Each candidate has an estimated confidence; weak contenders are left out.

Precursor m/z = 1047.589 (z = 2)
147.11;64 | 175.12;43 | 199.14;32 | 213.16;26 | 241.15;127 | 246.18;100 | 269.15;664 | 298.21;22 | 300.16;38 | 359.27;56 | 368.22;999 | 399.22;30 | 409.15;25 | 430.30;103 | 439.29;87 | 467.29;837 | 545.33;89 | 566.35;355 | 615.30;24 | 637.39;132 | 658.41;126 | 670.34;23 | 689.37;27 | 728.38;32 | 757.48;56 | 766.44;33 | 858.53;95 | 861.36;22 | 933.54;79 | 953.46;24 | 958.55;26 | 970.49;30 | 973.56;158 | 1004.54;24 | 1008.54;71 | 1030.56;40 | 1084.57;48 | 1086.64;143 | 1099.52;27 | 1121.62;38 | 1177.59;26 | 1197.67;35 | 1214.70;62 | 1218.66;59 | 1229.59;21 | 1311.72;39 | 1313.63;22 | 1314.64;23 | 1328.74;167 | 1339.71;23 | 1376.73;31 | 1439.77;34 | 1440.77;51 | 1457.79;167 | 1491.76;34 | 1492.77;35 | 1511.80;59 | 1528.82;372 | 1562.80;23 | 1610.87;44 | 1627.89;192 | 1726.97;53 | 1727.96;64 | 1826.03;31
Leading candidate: [Delta:H(2)C(2)]-IEVVVAENQLDTVLDAIVK [90%]
Backbone bonds with an ion: 17 of 18 | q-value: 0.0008 | From protein: Nitrogen regulatory protein PII (glnK, Q0KDM3) | Position in protein: 61-79 | Organism: Cupriavidus necator | Precursor neutral mass: 2093.163 Da
Peak identities:
147.11;64 y1 | 175.12;43 none | 199.14;32 internal VV | 213.16;26 internal VL | 241.15;127 a2 | 246.18;100 y2 | 269.15;664 b2 | 298.21;22 internal VVV | 300.16;38 internal VAE | 359.27;56 y3 | 368.22;999 b3 | 399.22;30 internal VVAE | 409.15;25 none | 430.30;103 y4 | 439.29;87 a4 | 467.29;837 b4 | 545.33;89 y5 | 566.35;355 b5 | 615.30;24 none | 637.39;132 b6 | 658.41;126 y6 | 670.34;23 none | 689.37;27 none | 728.38;32 none | 757.48;56 y7 | 766.44;33 b7 | 858.53;95 y8 | 861.36;22 none | 933.54;79 none | 953.46;24 none | 958.55;26 none | 970.49;30 none | 973.56;158 y9 | 1004.54;24 none | 1008.54;71 b9 | 1030.56;40 none | 1084.57;48 none | 1086.64;143 y10 | 1099.52;27 none | 1121.62;38 b10 | 1177.59;26 none | 1197.67;35 y11-17 | 1214.70;62 y11 | 1218.66;59 none | 1229.59;21 none | 1311.72;39 y12-17 | 1313.63;22 none | 1314.64;23 none | 1328.74;167 y12 | 1339.71;23 none | 1376.73;31 none | 1439.77;34 y13-18 | 1440.77;51 y13-17 | 1457.79;167 y13 | 1491.76;34 none | 1492.77;35 none | 1511.80;59 y14-17 | 1528.82;372 y14 | 1562.80;23 none | 1610.87;44 y15-17 | 1627.89;192 y15 | 1726.97;53 y16 | 1727.96;64 y16 13C | 1826.03;31 y17

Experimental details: The sample was prepared from Cupriavidus necator H16. Digestion of the proteins employed trypsin. Recorded with HCD fragmentation (instrument: Q Exactive HF).